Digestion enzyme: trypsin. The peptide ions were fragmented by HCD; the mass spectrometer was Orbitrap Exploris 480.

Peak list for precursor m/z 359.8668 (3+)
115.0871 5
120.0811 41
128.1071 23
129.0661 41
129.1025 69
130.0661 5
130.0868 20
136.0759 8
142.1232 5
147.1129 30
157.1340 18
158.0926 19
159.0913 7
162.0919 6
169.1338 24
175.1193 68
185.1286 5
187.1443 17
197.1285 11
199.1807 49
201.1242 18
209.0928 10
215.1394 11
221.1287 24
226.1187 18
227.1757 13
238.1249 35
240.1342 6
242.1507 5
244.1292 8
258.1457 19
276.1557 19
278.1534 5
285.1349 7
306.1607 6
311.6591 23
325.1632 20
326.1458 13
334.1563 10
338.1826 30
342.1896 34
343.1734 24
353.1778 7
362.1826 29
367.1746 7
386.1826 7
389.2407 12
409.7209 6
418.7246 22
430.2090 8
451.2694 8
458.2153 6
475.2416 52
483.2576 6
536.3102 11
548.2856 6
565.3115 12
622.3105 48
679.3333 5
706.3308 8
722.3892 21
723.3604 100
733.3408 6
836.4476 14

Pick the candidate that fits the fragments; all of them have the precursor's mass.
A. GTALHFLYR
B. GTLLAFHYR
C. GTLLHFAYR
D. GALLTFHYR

Answer: D (GALLTFHYR).

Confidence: 0.99
Fragment matches: y1 175.1193, y2 338.1826, y3 475.2416, y3++ 238.1249, y4 622.3105, y4++ 311.6591, y5 723.3604, y5++ 362.1826, y6 836.4476, y6++ 418.7246, b2 129.0661, b3 242.1507, y1-NH3 158.0926, y3-NH3 458.2153, y5-NH3 706.3308, y5-H2O++ 353.1778, y6-H2O++ 409.7209, int(AL-CO) 157.1340, int(AL) 185.1286, int(LT-CO) 187.1443, int(LT-H2O) 197.1285, int(LL-CO) 199.1807, int(LT) 215.1394, int(LL) 227.1757, int(FH) 285.1349, int(TFH) 386.1826, imm F 120.0811, imm Y 136.0759